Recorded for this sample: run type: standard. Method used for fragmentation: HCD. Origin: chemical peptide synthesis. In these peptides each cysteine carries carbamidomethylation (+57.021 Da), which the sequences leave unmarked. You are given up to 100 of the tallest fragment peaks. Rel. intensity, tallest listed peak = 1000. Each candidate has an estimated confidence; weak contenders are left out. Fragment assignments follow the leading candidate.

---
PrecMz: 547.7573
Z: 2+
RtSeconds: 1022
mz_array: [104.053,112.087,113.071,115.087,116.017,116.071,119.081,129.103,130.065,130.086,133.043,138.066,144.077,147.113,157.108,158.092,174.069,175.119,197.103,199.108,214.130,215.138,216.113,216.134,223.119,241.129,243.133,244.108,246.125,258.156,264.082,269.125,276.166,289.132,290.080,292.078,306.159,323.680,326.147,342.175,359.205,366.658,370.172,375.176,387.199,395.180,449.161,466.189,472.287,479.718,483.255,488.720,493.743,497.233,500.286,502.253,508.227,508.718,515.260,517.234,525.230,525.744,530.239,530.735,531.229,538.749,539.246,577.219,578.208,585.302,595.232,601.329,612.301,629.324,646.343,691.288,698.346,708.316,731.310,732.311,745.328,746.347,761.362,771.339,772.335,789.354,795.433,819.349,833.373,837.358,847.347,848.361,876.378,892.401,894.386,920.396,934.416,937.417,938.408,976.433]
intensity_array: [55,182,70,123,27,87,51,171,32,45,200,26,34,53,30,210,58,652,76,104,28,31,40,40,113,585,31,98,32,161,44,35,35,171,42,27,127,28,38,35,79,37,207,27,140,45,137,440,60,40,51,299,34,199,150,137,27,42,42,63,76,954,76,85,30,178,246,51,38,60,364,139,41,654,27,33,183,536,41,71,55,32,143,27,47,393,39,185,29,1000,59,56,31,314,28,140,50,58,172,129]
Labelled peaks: 837.358 -> y6 | 629.324 -> b5 | 175.119 -> y1 | 241.129 -> b2-NH3 | 708.316 -> y5 | 466.189 -> y3 | 789.354 -> b6 | 595.232 -> y4 | 892.401 -> a7 | 488.720 -> y7-NH3++ | 539.246 -> precursor-NH3++ | 158.092 -> y1-NH3 | 370.172 -> b3-NH3 | 133.043 -> immonium C(cam) | 497.233 -> y7++ | 819.349 -> y6-H2O | 112.087 -> immonium R-NH3 | 538.749 -> precursor-H2O++ | 289.132 -> y2-NH3 | 258.156 -> b2 | 500.286 -> b4 | 761.362 -> a6 | 920.396 -> b7 | 387.199 -> b3 | 601.329 -> a5 | 449.161 -> y3-NH3 | 976.433 -> y7-NH3 | 306.159 -> y2 | 359.205 -> a3 | 472.287 -> a4 | 104.053 -> immonium M | 483.255 -> b4-NH3 | 577.219 -> y4-H2O | 772.335 -> b6-NH3 | 395.180 -> b6++ | 264.082 -> internal CM-CO | 290.080 -> internal EC | 612.301 -> b5-NH3 | 578.208 -> y4-NH3 | 691.288 -> y5-NH3 | 243.133 -> internal EL | 215.138 -> internal EL-CO | 157.108 -> y1-H2O | 292.078 -> internal CM | 771.339 -> b6-H2O
Possible identities:
  TRELECMR | 99%
Modifications: only the fixed ones | Chemical formula: C42H75N15O15S2 | Calculated mass: 1093.5008 Da | Mass error: -0.7 ppm | Cleavages seen: 7 of 7 | Residues whose order the peaks leave open: none